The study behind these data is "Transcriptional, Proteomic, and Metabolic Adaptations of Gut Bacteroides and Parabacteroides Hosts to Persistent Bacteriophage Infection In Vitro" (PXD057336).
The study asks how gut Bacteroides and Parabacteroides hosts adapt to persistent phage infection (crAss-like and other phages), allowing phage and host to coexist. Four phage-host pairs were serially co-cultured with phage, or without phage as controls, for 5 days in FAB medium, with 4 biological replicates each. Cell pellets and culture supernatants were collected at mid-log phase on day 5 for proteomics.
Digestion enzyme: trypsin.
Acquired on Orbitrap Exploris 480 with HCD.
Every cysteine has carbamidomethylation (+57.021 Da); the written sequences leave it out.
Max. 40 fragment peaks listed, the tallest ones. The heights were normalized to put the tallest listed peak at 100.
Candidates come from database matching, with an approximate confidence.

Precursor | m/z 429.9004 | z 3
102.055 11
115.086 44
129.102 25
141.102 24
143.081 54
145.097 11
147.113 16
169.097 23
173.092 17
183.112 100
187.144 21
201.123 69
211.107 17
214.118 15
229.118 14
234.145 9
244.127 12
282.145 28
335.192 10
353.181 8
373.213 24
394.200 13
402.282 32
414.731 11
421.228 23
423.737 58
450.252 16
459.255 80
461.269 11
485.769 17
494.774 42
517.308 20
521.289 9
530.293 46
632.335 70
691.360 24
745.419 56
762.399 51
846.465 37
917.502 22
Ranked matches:
#1 EVAAATLDDVRK (0.99)
Modifications: none
Precursor error: -2.8 ppm
Bond coverage: 9 of 11
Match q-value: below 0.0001
Observed mass: 1286.679 Da
Peak identities:
102.055 11 a1
115.086 44 int AA-28
129.102 25 y1-18
141.102 24 ?
143.081 54 int AA
145.097 11 int AT-28
147.113 16 y1
169.097 23 ?
173.092 17 int AT
183.112 100 ?
187.144 21 ?
201.123 69 a2
211.107 17 b2-18
214.118 15 int AAA
229.118 14 b2
234.145 9 ?
244.127 12 int AAT
282.145 28 b3-18
335.192 10 ?
353.181 8 b4-18
373.213 24 y6^2
394.200 13 ?
402.282 32 y3
414.731 11 y7-18^2
421.228 23 ?
423.737 58 y7^2
450.252 16 y8-18^2
459.255 80 y8^2
461.269 11 ?
485.769 17 y9-18^2
494.774 42 y9^2
517.308 20 y4
521.289 9 y10-18^2
530.293 46 y10^2
632.335 70 y5
691.360 24 ?
745.419 56 y6
762.399 51 ?
846.465 37 y7
917.502 22 y8